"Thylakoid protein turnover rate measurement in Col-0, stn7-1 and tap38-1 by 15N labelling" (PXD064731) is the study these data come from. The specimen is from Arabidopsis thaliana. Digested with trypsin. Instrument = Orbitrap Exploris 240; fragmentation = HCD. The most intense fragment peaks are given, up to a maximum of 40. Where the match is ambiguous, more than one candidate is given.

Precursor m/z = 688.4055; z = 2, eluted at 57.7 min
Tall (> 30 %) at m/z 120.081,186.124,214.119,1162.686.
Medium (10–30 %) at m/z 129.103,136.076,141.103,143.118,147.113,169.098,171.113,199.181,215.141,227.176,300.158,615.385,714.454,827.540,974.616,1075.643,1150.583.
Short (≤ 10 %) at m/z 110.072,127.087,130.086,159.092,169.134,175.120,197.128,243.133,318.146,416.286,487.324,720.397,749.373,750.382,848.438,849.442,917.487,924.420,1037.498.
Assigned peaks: 147.113 [y1 +K], 416.286 [y4 +GLV], 487.324 [y5 +A], 615.385 [y6 +Q], 714.454 [y7 +V], 827.540 [y8 +L], 974.616 [y9 +F], 1162.686 [y11 +ST], 214.119 [b2 +NV], 129.103 [y1-H2O], 130.086 [y1-NH3], 186.124 [a2], 143.118 [internal GL-CO], 171.113 [internal GL], 120.081 [imm F]
Peptide matches:
1. NVSTFLVQAGLVK 0.99
Modifications: none | Elemental formula: C63H106N16O18 | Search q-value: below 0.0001 | Observed mass: 1374.796 Da